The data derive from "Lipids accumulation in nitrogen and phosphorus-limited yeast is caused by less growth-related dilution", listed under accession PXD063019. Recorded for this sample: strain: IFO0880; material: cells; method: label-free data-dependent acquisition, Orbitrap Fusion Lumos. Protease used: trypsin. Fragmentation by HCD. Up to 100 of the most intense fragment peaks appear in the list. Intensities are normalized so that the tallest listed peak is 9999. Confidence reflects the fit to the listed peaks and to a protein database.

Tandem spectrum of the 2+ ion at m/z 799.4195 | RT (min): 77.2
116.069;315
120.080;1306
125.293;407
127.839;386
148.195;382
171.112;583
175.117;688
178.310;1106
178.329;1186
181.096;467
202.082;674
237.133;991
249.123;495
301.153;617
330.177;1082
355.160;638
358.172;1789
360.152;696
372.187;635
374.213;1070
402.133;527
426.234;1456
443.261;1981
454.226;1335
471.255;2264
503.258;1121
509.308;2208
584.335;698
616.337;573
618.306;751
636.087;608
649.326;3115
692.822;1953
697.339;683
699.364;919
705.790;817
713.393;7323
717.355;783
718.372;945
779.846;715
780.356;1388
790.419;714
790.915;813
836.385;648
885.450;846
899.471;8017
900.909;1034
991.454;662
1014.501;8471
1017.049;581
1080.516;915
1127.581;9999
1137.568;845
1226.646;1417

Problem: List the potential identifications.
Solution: IGSNVLDWPLEAQR (confident)

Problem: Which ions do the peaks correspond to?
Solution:
m/z 175.117: y1+
m/z 374.213: y3+
m/z 503.258: y4+
m/z 616.337: y5+
m/z 713.393: y6+
m/z 899.471: y7+
m/z 1014.501: y8+
m/z 1127.581: y9+
m/z 1226.646: y10+
m/z 171.112: b2+
m/z 372.187: b4+
m/z 471.255: b5+
m/z 584.335: b6+
m/z 699.364: b7+
m/z 885.450: b8+
m/z 355.160: b4-NH3+
m/z 454.226: b5-NH3+
m/z 443.261: a5+
m/z 790.419: precursor-H2O++
m/z 790.915: precursor-NH3++
m/z 202.082: internal SN
m/z 358.172: internal GSNV

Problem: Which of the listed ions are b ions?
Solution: b2, b4, b5, b6, b7 and b8.